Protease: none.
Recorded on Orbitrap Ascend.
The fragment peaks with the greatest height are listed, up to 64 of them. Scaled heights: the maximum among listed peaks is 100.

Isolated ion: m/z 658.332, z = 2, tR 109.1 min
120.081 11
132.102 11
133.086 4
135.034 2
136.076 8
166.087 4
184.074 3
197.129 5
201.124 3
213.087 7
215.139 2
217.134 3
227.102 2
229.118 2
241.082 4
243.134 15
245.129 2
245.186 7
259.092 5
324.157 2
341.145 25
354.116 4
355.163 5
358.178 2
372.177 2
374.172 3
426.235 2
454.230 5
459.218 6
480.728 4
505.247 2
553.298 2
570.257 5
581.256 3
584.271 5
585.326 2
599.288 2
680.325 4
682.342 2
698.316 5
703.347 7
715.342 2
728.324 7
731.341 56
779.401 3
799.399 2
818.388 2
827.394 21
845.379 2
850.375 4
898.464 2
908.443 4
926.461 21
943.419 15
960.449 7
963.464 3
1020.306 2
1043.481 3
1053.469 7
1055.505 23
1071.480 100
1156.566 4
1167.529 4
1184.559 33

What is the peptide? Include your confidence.
FPEPPYPDQII - near certain, 99%

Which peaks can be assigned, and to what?
1071.480 is b9 | 731.341 is b6 | 1184.559 is b10 | 341.145 is internal PDQ | 943.419 is b8 | 132.102 is y1 | 120.081 is imm F | 136.076 is imm Y | 1053.469 is b9-H2O | 213.087 is internal PD | 703.347 is a6 | 245.186 is y2 | 698.316 is internal PPYPDQ | 454.230 is internal PDQI | 584.271 is internal PEPPY | 570.257 is internal PPYPD | 1156.566 is a10 | 1167.529 is b10-NH3 | 217.134 is a2 | 374.172 is b3 | 1043.481 is a9 | 358.178 is internal PPY | 245.129 is b2 | 585.326 is y5 | 227.102 is internal PE | 324.157 is internal PEP

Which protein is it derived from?
Vacuole membrane protein 1 (VMP1, Q96GC9), residues 157 to 167.

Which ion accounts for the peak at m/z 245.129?
The m/z 245.129 peak is b2, meaning the first 2 residues (FP), charge 1+.

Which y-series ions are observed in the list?
y1, y2 and y5.